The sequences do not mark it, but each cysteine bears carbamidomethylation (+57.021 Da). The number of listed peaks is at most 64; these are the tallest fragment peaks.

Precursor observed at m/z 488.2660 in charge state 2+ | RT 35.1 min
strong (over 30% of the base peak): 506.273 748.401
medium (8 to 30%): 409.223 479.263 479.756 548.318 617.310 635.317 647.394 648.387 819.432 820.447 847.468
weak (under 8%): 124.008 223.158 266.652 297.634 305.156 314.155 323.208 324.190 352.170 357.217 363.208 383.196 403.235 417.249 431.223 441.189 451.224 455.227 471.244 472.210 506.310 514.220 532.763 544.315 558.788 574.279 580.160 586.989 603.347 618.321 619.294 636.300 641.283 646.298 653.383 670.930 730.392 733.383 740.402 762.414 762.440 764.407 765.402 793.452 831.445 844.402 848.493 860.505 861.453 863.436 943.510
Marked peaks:
409.223,y3 +SFR
506.273,y4 +P
635.317,y5 +E
748.401,y6 +L
847.468,y7 +V
617.310,y5-H2O
730.392,y6-H2O
323.208,b3-H2O
324.190,b3-NH3
479.263,prec-H2O++
479.756,prec-NH3++
Suggested sequence: QVLEPSFR
Estimated probability: 0.90
Next best: none in contention
Calculated monoisotopic mass: 974.5185 Da; Intensity explained: 55%; Residues the ladder does not order: S6-R8

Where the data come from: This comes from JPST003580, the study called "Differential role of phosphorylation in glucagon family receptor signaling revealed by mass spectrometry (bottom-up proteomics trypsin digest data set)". Sample species: Homo sapiens. Conditions of this sample: strain: FreeStyle 293-F; material: cells; treatment: glucagon (1-29); dose: 1 µM; time: 10 min. Digestion of the proteins employed trypsin.